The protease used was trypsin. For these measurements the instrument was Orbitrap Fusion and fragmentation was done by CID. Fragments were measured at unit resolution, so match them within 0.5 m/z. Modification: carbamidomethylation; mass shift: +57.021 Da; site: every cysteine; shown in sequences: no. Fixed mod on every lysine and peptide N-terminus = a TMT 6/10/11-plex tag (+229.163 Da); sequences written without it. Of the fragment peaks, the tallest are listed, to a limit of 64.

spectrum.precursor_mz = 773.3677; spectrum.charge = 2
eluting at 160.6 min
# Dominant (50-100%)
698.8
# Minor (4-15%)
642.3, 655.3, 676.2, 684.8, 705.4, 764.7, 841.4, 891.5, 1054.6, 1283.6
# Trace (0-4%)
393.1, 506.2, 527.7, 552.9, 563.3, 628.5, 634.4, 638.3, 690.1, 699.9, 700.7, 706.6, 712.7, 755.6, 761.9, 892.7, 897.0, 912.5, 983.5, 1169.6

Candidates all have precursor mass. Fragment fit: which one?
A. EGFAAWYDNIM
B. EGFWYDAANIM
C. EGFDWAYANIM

Which one? A, EGFAAWYDNIM. Matches among the b and y ions: 11 for A, 6 for B and 4 for C.

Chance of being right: 0.99
Matched peaks: 563.3: b3, 634.4: b4, 655.3: y5, 705.4: b5, 841.4: y6, 891.5: b6, 1054.6: b7, 1283.6: b9